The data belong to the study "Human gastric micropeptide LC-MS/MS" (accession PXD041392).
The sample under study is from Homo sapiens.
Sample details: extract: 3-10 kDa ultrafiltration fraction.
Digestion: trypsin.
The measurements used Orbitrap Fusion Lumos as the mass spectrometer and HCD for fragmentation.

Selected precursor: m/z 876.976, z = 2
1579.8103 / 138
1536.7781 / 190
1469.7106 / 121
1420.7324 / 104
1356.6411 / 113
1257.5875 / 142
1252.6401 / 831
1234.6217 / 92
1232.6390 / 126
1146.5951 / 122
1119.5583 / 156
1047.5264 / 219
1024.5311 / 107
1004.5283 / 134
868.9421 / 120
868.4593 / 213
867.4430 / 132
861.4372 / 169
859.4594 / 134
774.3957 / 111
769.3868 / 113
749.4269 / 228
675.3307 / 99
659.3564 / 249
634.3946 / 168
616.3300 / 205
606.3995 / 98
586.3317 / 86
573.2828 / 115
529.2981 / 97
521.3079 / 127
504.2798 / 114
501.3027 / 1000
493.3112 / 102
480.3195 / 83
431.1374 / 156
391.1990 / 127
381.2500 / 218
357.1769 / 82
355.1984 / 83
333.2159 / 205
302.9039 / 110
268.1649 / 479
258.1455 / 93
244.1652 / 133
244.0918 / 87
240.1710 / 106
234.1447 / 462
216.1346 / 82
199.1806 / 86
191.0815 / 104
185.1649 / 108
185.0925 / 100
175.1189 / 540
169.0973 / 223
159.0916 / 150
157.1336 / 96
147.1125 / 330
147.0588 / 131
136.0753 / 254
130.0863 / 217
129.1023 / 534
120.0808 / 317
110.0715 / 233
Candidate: unknown
Neutral mass: 1751.937 Da